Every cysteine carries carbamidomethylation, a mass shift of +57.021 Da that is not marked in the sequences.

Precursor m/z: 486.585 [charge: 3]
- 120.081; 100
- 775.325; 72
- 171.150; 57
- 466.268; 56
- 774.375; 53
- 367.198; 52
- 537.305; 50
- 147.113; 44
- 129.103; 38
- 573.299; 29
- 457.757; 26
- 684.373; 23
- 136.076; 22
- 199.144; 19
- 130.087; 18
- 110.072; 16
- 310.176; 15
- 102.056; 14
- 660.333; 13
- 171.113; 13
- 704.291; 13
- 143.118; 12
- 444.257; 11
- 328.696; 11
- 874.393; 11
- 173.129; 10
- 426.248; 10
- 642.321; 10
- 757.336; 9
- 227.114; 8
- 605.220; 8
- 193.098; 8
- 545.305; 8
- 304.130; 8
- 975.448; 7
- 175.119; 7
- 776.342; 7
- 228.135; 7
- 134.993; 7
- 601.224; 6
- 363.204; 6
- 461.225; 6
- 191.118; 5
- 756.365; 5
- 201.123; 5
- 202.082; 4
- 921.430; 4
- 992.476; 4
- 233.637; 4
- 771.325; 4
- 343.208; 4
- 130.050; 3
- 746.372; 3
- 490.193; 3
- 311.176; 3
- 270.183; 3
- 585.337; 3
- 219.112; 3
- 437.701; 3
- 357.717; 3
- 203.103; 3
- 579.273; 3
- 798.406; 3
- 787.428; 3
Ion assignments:
* 147.113 = y1
* 310.176 = y2
* 367.198 = y3
* 466.268 = y4
* 233.637 = y4²⁺
* 537.305 = y5
* 684.373 = y6
* 343.208 = b3
* 444.257 = b4
* 573.299 = b5
* 660.333 = b6
* 774.375 = b7
* 461.225 = b8²⁺
* 992.476 = b9
* 129.103 = y1-H2O
* 130.087 = y1-NH3
* 227.114 = b2-NH3
* 426.248 = b4-H2O
* 642.321 = b6-H2O
* 756.365 = b7-H2O
* 975.448 = b9-NH3
* 545.305 = a5
* 143.118 = internal AV-CO
* 171.113 = internal AV
* 173.129 = internal VT-CO
* 191.118 = internal FA-CO
* 201.123 = internal VT
* 202.082 = internal SN
* 219.112 = internal FA
* 228.135 = internal AVG
* 120.081 = immonium F
* 136.076 = immonium Y
Top hit: SRVTQ[+0.9840]SNFAVGYK - 99%
Modified residues: deamidation on Q5
Theoretical neutral mass: 1456.7310 Da
Backbone bonds with an ion: 10 of 12
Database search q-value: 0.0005
Protein: Non-selective voltage-gated ion channel VDAC1 (Vdac1, Q60932)
Taxon: Mus musculus
Precursor neutral mass: 1456.733 Da
Order taken from the database: S1-V3

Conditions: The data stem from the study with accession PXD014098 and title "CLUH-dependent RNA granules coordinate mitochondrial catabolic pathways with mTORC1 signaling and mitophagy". The biological material was derived from Mus musculus. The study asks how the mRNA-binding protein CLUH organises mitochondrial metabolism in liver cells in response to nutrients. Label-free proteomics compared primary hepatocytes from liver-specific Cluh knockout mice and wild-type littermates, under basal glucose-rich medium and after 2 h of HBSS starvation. Recorded for this sample: material: primary hepatocytes; genotype: liver-specific Cluh knockout. The protein sample was treated with trypsin for digestion. The instrument in this experiment was Q Exactive; ions were fragmented by HCD.